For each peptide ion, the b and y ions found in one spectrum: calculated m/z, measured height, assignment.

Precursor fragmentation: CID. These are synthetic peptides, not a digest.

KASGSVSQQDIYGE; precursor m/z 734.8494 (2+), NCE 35
1101.553: 10000 b11;
368.145: 3501 y3;
530.293: 3000 b6;
939.405: 2700 y8;
632.812: 2300 b12^2+;
661.323: 2200 b13^2+;
1264.617: 1700 b12;
873.442: 1600 b9;
551.280: 1300 b11^2+;
617.325: 1300 b7;
988.469: 1200 b10;
745.384: 1100 b8;
596.256: 1000 y5;
724.315: 900 y6;
852.373: 600 y7;
481.229: 400 y4;
1038.474: 400 y9;
1269.559: 400 y12;
431.225: 300 b5;
494.738: 300 b10^2+;
344.193: 200 b4;
1182.527: 200 y11;
1321.638: 200 b13;
287.171: 100 b3

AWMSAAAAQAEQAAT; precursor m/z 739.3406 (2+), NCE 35
689.308: 10000 b7;
618.270: 6802 b6;
760.345: 6001 b8;
888.403: 6001 b9;
718.337: 5200 y7;
590.278: 3999 y6;
789.374: 3999 y8;
959.440: 3601 b10;
1088.483: 3601 b11;
860.411: 3201 y9;
547.233: 2400 b5;
931.448: 2400 y10;
1089.517: 2400 y12;
1216.542: 2000 b12;
519.241: 1600 y5;
389.164: 1200 b3;
390.198: 1200 y4;
476.196: 1200 b4;
1287.579: 1200 b13;
1002.485: 800 y11;
258.124: 400 b2

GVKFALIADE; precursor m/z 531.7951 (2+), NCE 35
729.466: 10000 b7;
334.124: 4299 y3;
616.382: 3999 b6;
800.503: 3601 b8;
447.209: 3000 y4;
503.298: 2600 b5;
263.087: 2400 y2;
778.398: 1700 y7;
560.293: 1600 y5;
915.530: 1600 b9;
458.269: 1300 b9^2+;
906.493: 900 y8;
432.261: 500 b4;
453.750: 400 y8^2+;
631.330: 400 y6;
285.192: 300 b3;
365.237: 300 b7^2+;
400.755: 300 b8^2+

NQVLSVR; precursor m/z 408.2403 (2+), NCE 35
573.372: 10000 y5;
243.109: 6099 b2;
474.303: 6001 y4;
342.177: 4099 b3;
361.219: 2300 y3;
455.261: 1000 b4;
351.219: 500 y6^2+;
175.119: 300 y1;
274.187: 300 y2;
542.293: 100 b5